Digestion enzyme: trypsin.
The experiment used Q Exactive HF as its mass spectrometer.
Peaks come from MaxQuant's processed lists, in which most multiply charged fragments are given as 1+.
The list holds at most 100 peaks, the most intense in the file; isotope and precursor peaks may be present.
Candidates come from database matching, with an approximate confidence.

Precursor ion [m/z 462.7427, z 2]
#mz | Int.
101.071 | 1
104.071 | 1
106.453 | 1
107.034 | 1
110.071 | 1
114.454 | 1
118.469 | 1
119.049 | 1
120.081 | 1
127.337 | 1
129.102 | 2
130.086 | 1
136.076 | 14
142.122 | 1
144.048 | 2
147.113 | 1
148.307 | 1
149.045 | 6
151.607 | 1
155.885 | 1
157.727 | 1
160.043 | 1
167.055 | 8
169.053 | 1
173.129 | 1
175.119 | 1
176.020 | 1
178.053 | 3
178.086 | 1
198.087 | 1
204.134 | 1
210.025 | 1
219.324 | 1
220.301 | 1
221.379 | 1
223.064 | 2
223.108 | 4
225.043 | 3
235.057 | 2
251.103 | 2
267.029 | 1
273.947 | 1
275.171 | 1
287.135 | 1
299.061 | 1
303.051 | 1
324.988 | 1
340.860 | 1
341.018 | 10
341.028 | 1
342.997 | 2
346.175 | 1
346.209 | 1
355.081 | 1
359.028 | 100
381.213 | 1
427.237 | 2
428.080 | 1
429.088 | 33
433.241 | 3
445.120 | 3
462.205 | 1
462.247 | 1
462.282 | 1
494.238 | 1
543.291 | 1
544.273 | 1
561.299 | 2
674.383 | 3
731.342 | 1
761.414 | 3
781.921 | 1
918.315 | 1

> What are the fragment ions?
y1 +K 147.113 | y2 +G 204.134 | y3 +A 275.171 | y4 +A 346.209 | y5 +S 433.241 | y6 +Q 561.299 | y7 +L 674.383 | y8 +S 761.414 | y8++ 381.213 | b2 +YS 251.103 | y1-H2O 129.102 | y1-NH3 130.086 | y6-H2O 543.291 | y6-NH3 544.273 | b3-H2O 346.175 | a2 223.108 | imm(Q) 101.071 | imm(Y) 136.076

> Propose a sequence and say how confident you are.
1. YSLQSAAGK (prob. 0.99)

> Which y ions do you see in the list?
y1, y2, y3, y4, y5, y6, y7 and y8.

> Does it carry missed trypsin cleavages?
None were missed.